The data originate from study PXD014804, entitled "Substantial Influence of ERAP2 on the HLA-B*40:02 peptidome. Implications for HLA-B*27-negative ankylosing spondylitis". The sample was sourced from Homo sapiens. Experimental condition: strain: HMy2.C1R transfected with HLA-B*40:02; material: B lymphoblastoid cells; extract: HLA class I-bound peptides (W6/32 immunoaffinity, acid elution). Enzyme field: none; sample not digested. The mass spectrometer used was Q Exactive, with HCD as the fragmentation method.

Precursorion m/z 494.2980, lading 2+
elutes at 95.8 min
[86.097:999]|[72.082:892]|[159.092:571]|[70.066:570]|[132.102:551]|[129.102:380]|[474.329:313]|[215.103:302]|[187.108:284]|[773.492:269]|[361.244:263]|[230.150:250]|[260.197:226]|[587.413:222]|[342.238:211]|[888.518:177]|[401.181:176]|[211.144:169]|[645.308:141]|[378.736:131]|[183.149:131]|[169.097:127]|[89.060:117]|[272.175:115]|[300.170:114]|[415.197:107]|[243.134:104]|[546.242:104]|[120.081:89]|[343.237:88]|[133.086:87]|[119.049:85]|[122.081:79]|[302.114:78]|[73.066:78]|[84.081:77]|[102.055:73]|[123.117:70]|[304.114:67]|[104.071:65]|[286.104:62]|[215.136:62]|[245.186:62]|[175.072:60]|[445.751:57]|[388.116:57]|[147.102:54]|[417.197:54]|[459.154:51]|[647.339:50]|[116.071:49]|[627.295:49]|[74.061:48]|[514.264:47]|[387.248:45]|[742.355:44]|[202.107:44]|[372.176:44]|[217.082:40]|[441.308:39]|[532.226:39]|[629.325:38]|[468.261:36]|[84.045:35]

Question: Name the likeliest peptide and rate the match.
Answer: VDWLITKL 99%

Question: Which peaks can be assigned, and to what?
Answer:
- 132.102: y1
- 260.197: y2
- 361.244: y3
- 474.329: y4
- 587.413: y5
- 773.492: y6
- 387.248: y6^2+
- 888.518: y7
- 215.103: b2
- 401.181: b3
- 514.264: b4
- 343.237: y3-18
- 378.736: y6-17^2+
- 187.108: a2
- 230.150: internal TK
- 272.175: internal WL-28
- 300.170: internal WL
- 302.114: internal DW
- 415.197: internal DWL
- 72.082: Imm-V
- 74.061: Imm-T
- 84.081: Imm-K-17
- 86.097: Imm-L/I
- 159.092: Imm-W

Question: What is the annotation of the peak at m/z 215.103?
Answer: m/z 215.103 is identified as b2, representing the first 2 residues (VD), charge 1+.